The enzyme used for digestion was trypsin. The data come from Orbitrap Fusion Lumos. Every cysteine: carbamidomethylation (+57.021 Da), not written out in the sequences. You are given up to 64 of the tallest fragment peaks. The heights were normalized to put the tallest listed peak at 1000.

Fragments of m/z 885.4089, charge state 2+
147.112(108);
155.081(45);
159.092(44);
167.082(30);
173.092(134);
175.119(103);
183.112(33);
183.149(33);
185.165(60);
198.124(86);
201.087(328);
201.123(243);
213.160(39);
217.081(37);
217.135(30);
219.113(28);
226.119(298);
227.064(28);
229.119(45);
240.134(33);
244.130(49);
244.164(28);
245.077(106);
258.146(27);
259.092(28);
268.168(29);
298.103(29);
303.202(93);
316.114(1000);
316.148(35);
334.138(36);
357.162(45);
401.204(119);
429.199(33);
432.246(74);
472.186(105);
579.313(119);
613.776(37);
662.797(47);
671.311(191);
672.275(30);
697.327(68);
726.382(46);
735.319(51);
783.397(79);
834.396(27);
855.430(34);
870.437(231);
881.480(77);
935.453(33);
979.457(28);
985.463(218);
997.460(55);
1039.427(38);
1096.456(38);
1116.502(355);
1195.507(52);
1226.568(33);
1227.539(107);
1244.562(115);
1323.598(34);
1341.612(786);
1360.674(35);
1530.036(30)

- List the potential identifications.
  AEDIPQMDSGFFEGVK, very strong, 99%

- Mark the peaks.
  * 316.114 = b3
* 1341.612 = y12
* 1116.502 = y10
* 201.087 = b2
* 226.119 = internal-PQ
* 201.123 = internal-DI-CO
* 870.437 = y8
* 985.463 = y9
* 671.311 = y12++
* 173.092 = a2
* 401.204 = a4
* 579.313 = y5
* 1244.562 = y11
* 147.112 = y1
* 1227.539 = y11-NH3
* 245.077 = internal-ED
* 472.186 = internal-PQMD
* 303.202 = y3
* 198.124 = internal-PQ-CO
* 783.397 = y7
* 432.246 = y4
* 662.797 = y12-NH3++
* 726.382 = y6
* 229.119 = internal-DI
* 357.162 = internal-PQM
* 217.081 = internal-ED-CO
* 613.776 = y11-H2O++
* 334.138 = internal-FEG
* 1323.598 = y12-H2O
* 429.199 = b4
* 298.103 = b3-H2O

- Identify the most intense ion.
  Assignment for m/z 316.114: b3, i.e. the first 3 residues (AED), charge 1+.

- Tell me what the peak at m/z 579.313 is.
  That peak, m/z 579.313, is y5: the last 5 residues (FEGVK), charge 1+.

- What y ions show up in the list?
  y1, y3, y4, y5, y6, y7, y8, y9, y10, y11 and y12.